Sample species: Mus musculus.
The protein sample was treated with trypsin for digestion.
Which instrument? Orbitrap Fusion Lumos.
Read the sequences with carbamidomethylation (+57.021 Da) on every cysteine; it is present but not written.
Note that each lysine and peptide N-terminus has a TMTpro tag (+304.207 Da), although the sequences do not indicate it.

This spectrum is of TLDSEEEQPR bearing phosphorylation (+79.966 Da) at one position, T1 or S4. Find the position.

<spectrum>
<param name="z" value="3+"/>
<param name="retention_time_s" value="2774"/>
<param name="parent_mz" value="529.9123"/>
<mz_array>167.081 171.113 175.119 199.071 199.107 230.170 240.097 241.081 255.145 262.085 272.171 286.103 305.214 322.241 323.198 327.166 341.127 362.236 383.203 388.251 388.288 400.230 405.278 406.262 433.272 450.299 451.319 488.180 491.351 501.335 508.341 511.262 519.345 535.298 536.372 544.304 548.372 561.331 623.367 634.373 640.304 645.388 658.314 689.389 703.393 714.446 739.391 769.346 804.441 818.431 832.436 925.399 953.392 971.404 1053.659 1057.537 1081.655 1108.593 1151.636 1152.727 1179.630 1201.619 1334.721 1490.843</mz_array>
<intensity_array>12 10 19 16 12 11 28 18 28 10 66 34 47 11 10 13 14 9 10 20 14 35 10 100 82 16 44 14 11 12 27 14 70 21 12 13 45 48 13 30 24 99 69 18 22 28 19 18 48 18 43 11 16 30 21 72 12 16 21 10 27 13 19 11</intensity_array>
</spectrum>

The signal assigned to b1 at 406.262, b2 at 519.345 and b3 at 634.373 is compatible with S4 and not with T1. The modification is assigned to S4: TLDS(+79.97)EEEQPR.

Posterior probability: 99%
Annotated peaks: y1 175.12; y2-NH3 255.15; y2 272.17; cleaved tag 305.21; y3-NH3 383.20; y3 400.23; b1 406.26; a2 491.35; b2-H2O 501.34; y4-H2O 511.26; b2 519.35; b3 634.37; y5-H2O 640.30; y5 658.31; b4-H3PO4 703.39; y6-H2O 769.35; b5-H3PO4 832.44; y8-H3PO4 971.40